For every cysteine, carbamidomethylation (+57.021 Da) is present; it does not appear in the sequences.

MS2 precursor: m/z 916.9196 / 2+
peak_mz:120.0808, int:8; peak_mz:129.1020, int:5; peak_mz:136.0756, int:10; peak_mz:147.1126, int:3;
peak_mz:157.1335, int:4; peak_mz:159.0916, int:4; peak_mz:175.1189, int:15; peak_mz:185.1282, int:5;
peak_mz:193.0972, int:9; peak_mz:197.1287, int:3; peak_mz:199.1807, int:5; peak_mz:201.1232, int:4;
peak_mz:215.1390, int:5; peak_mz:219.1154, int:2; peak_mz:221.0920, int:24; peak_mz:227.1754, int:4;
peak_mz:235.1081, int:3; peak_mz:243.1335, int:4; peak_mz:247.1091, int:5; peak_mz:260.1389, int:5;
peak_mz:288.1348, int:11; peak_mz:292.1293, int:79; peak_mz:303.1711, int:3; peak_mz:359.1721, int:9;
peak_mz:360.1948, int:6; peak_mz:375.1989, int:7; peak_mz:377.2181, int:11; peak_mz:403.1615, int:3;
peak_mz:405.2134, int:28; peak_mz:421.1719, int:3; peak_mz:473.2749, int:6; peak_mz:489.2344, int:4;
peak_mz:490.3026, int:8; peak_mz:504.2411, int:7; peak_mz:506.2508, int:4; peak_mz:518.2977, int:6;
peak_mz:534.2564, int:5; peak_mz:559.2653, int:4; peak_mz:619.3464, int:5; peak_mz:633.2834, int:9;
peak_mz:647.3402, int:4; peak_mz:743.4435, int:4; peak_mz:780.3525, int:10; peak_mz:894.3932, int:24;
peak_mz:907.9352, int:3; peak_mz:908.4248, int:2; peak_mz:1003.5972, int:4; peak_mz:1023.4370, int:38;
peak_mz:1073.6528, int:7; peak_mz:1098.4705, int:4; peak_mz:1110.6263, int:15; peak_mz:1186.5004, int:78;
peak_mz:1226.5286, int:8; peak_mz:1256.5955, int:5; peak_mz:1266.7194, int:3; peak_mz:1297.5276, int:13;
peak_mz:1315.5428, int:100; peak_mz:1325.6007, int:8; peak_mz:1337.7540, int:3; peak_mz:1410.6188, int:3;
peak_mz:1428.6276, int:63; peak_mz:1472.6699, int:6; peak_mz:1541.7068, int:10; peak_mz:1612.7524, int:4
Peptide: GYALIEYENFEEAER
Confidence: 99%
Modified residues: none | Elemental formula: C82H117N19O29 | Monoisotopic mass: 1831.8265 Da | Precursor mass error: -1.0 ppm | Matched intensity: 79% | Cleavages seen: 12 of 14 | Residues whose order the peaks leave open: G1-Y2, A13-E14
Peaks accounted for:
120.0808 imm. F
136.0756 imm. Y
157.1335 int(AL-CO)
175.1189 y1+
185.1282 int(AL)
193.0972 a2+
199.1807 int(LI-CO)
215.1390 int(IE-CO)
221.0920 b2+
227.1754 int(LI)
235.1081 int(YA)
243.1335 int(IE)
292.1293 b3+
375.1989 y3+
377.2181 a4+
405.2134 b4+
490.3026 a5+
504.2411 y4+
518.2977 b5+
619.3464 a6+
633.2834 y5+
647.3402 b6+
780.3525 y6+
894.3932 y7+
1023.4370 y8+
1186.5004 y9+
1297.5276 y10-H2O+
1315.5428 y10+
1410.6188 y11-H2O+
1428.6276 y11+
1541.7068 y12+
1612.7524 y13+

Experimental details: organism=Nicotiana benthamiana. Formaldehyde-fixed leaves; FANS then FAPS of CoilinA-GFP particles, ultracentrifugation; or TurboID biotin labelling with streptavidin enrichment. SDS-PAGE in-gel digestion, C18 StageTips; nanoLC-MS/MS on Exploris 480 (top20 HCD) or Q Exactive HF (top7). Enzyme: trypsin. Note that fragments of known charge are reported as if singly charged.